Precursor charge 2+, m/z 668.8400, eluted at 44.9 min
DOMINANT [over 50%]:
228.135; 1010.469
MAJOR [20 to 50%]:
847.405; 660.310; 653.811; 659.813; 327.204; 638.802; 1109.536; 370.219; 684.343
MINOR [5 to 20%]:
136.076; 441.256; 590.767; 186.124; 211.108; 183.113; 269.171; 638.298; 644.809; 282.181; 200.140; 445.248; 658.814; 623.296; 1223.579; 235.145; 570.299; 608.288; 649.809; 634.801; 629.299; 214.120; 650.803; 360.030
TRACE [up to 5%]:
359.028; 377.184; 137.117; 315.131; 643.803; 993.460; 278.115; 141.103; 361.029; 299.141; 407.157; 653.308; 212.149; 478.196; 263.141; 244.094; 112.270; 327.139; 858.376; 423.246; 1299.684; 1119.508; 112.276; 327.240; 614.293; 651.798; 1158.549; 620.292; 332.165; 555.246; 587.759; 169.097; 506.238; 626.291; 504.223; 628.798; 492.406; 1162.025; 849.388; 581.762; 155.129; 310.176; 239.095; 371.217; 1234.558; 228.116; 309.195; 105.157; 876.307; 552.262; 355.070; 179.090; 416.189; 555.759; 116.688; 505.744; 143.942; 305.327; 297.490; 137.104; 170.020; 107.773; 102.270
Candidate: INVYYNEATGGK(+8.01) [0.90]
Modified residues: a heavy SILAC label on K12
Molecular formula: C53[13C]6H89N13[15N]2O20
Monoisotopic mass: 1335.6550 Da
Matched intensity: 56%
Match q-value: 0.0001
Source protein: Tubulin beta-4B chain (TUBB4B, P68371)
Position in protein: 47-58
Protein's organism: Homo sapiens
Observed mass: 1335.665 Da
Peak identities: 136.076 -> immonium Y, 137.117 -> y1-H2O+, 155.129 -> y1+, 186.124 -> int. NV-CO, 200.140 -> a2+, 211.108 -> b2-NH3+, 212.149 -> y2+, 214.120 -> int. NV, 228.135 -> b2+, 235.145 -> int. VY-CO, 244.094 -> int. NE, 263.141 -> int. VY, 269.171 -> y3+, 278.115 -> int. YN, 309.195 -> b3-H2O+, 310.176 -> b3-NH3+, 315.131 -> int. NEA, 327.204 -> b3+, 370.219 -> y4+, 377.184 -> int. NVY, 407.157 -> int. YNE, 423.246 -> y5-H2O+, 441.256 -> y5+, 478.196 -> int. YNEA, 570.299 -> y6+, 684.343 -> y7+, 847.405 -> y8+, 1010.469 -> y9+, 1109.536 -> y10+, 1223.579 -> y11+

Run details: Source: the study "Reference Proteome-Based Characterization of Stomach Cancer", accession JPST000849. Sample: Homo sapiens. Experimental condition: strain: MKN-74; material: cells; health: stomach cancer; fraction: fraction 7. The protease used was trypsin. Instrument: Q Exactive, HCD.